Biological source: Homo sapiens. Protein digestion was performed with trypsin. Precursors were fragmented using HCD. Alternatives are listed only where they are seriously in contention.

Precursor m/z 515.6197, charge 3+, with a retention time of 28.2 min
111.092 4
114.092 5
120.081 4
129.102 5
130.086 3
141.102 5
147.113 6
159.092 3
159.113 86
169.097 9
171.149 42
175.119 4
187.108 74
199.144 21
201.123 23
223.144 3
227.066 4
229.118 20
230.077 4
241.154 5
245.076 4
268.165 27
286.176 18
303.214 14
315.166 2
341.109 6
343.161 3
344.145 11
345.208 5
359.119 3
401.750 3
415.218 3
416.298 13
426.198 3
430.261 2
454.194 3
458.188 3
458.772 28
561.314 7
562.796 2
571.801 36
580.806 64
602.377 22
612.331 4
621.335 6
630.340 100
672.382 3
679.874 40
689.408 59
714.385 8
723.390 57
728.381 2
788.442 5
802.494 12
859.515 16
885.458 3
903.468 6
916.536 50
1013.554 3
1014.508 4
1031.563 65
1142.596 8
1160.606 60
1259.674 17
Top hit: VSVVEDGGLSWLRK
ID confidence: 0.99
Not ruled out: none
PTMs: none | Molecular formula: C69H113N19O21 | Calculated mass: 1543.8358 Da | Mass error: +0.9 ppm | Intensity explained: 93% | Protein match: CWF19-like protein 2 (CWF19L2, Q2TBE0) | Species: Homo sapiens | Neutral mass: 1543.837 Da | Order not shown by the fragments: none
Interpreted peaks: [(129.10, "y1-H2O"), (130.09, "y1-NH3"), (147.11, "y1"), (159.09, "imm(W)"), (159.11, "a2"), (169.10, "b2-H2O"), (171.15, "VV-CO internal"), (187.11, "b2"), (199.14, "VV internal"), (201.12, "LS internal"), (227.07, "ED-H2O internal"), (229.12, "VE internal"), (230.08, "DGG internal"), (245.08, "ED internal"), (268.17, "b3-H2O"), (286.18, "b3"), (303.21, "y2"), (315.17, "GGLS internal"), (343.16, "DGGL internal"), (344.15, "VED internal"), (345.21, "y5^2"), (359.12, "EDGG internal"), (401.75, "y6^2"), (415.22, "SVVE internal"), (416.30, "y3"), (430.26, "y7^2"), (458.77, "y8^2"), (571.80, "y10-H2O^2"), (580.81, "y10^2"), (602.38, "y4"), (621.34, "y11-H2O^2"), (630.34, "y11^2"), (672.38, "y5-NH3"), (679.87, "y12^2"), (689.41, "y5"), (714.39, "y13-H2O^2"), (723.39, "y13^2"), (802.49, "y6"), (859.52, "y7"), (916.54, "y8"), (1013.55, "y9-H2O"), (1031.56, "y9"), (1142.60, "y10-H2O"), (1160.61, "y10"), (1259.67, "y11")]